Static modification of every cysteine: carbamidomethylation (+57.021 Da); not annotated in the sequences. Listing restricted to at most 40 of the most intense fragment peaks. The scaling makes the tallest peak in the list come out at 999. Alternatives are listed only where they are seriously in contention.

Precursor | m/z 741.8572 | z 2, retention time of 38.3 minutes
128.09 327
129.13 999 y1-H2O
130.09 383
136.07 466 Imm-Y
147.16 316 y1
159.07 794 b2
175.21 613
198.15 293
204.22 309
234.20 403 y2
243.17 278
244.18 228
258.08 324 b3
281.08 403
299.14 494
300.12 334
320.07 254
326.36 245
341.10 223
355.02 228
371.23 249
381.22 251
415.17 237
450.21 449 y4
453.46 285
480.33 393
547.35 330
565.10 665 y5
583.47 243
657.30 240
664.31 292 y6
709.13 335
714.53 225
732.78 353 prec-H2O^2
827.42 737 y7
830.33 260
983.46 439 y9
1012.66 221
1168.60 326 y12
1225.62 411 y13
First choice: TGVGGGAGVYVDTDSK (confidence 0.99)
PTMs: none; Formula: C62H99N17O25; Monoisotopic mass: 1481.6998 Da; Error: +0.0 ppm; Bonds covered: 10 of 15; Source protein: PgPepO oligopeptidase Metallo peptidase MEROPS family M13 (MSMEI_0227, I7FCS2); Position in protein: 136-151; Organism: Mycolicibacterium smegmatis

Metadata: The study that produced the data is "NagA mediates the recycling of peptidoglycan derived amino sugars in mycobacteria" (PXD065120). Source species: Mycolicibacterium smegmatis. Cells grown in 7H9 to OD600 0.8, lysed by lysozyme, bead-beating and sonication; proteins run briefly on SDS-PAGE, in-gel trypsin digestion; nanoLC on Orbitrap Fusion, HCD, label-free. Sample details: material: whole cells; medium: Middlebrook 7H9; time: mid-exponential phase (OD600 0.8); genotype: wild type. Digestion was done with trypsin. The mass spectrometer was Orbitrap Fusion. Fragment m/z values are accurate only to about 0.5.